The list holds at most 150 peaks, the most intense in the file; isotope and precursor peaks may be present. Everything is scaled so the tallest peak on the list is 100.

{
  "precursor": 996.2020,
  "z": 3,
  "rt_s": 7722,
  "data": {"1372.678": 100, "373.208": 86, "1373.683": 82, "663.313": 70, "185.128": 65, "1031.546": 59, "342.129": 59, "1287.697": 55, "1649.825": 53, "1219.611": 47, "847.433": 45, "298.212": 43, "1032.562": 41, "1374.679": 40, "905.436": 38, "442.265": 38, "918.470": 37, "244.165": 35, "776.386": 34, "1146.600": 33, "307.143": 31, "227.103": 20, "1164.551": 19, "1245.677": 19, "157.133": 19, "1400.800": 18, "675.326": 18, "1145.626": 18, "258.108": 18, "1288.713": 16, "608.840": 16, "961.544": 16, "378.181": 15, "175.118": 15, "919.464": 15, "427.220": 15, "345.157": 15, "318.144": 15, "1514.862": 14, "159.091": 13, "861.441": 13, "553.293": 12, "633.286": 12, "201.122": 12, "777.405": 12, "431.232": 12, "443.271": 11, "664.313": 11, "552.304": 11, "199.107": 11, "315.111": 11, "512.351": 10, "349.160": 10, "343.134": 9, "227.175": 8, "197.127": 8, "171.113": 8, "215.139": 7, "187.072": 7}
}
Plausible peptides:
  AILLTTPHNPTGAILTPEDIAAIGDLAC[Carbamidomethyl]K, probability 99%
Modifications: carbamidomethylation on C28
Chemical formula: C132H220N34O42S
Theoretical neutral mass: 2985.5845 Da
Share of listed intensity explained: 60%
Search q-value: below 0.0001
Species: Ruegeria pomeroyi
Observed mass: 2985.584 Da
Order taken from the database: A1-I2, L4-T5, T6-N9, P10-G12, L15-T16, P17-E18, G24-L26, C28-K29
Assigned peaks: 1372.678 -> y13 | 1373.683 -> y13 13C | 663.313 -> y6 | 185.128 -> b2 | 1031.546 -> y10 | 342.129 -> int PED | 1287.697 -> b13 | 847.433 -> y8 | 298.212 -> b3 | 1374.679 -> y13 13C2 | 918.470 -> y9 | 776.386 -> y7 | 1146.600 -> y11 | 307.143 -> y2 | 227.103 -> int PE | 157.133 -> a2 | 1400.800 -> b14 | 608.840 -> b12²⁺ | 961.544 -> b9 | 378.181 -> y3 | 345.157 -> int LAC[Carbamidomethyl] | 664.313 -> y6 13C | 199.107 -> int TP | 512.351 -> b5 | 349.160 -> int PHN | 343.134 -> int PED 13C | 227.175 -> int IL | 197.127 -> int LT-H2O | 171.113 -> int IG | 215.139 -> int LT
Looks chimeric with: AADIDFLTIGQYLQPTPK, 2+, precursor 996.03. Ions: 244.165 -> y2 | 258.108 -> b3 | 442.265 -> y4 | 633.286 -> b6 | 1245.677 -> y11

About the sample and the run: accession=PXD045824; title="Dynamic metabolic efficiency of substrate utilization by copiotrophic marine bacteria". The study covers Alteromonas macleodii and Ruegeria pomeroyi DSS-3. The sample: strain: DSS-3; material: cells; medium: acetate. The proteins were cleaved with trypsin. MS/MS acquired on Orbitrap Fusion.